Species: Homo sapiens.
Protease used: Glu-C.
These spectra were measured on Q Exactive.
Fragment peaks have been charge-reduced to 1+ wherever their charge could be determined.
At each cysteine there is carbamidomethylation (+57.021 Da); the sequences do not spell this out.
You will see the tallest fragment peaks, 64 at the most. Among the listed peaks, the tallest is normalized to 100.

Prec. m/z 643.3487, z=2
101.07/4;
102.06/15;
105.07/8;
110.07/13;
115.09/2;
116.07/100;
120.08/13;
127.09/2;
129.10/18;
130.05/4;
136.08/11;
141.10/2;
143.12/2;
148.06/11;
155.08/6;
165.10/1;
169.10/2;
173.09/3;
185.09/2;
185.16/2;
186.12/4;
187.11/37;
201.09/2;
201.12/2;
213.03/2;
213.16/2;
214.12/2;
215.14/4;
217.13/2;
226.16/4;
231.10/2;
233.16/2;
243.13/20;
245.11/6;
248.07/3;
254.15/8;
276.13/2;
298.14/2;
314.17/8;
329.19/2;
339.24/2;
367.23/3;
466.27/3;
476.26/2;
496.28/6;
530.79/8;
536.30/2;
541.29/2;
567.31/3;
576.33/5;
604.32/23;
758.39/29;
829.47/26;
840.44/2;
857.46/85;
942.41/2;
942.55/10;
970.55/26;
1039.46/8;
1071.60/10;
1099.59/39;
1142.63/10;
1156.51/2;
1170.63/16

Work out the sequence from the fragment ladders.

The precursor at m/z 643.3487 with charge 2+ has a neutral mass of 1284.683 Da.

b ions read from the N-terminal end; the starting point is a proton (1.007):
b2 173.09: +172.08 = a mass that would fit A + T
b3 329.19: +156.10 = R
b4 476.26: +147.07 = F
b5 604.32: +128.06 = Q
b7 758.39: +154.07 = a mass that would fit G + P
b8 857.46: +99.07 = V
b9 970.55: +113.09 = L/I
b10 1099.59: +129.04 = E
b11 1170.63: +71.04 = A
Gap from the last b ion to MH+ - H2O: 97.05 = P

Sequence with mass gaps: {172.08}RFQ{154.07}VLEAP. L = Leu or Ile.

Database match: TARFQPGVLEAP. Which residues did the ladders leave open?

The gap of 172.08 is TA, calculated 172.085.
The gap of 154.07 is PG, calculated 154.074.
The peptide's calculated mass is 1284.683 Da.

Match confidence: firm
Fragment annotation: Q immonium at 101.07; E immonium at 102.06; y1 at 116.07; F immonium at 120.08; b2-H2O at 155.08; y2-H2O at 169.10; b2 at 173.09; internal VL-CO at 185.16; y2 at 187.11; internal EA at 201.09; internal VL at 213.16; internal LE-CO at 215.14; internal LE at 243.13; internal PGV at 254.15; internal FQ at 276.13; y3-H2O at 298.14; internal LEA at 314.17; b3 at 329.19; internal PGVL at 367.23; b4 at 476.26; internal PGVLE at 496.28; b10-H2O^2+ at 541.29; y6-H2O at 567.31; a5 at 576.33; b5 at 604.32; b7 at 758.39; a8 at 829.47; b8-NH3 at 840.44; b8 at 857.46; a9 at 942.55; b9 at 970.55; a10 at 1071.60; b10 at 1099.59; a11 at 1142.63; b11 at 1170.63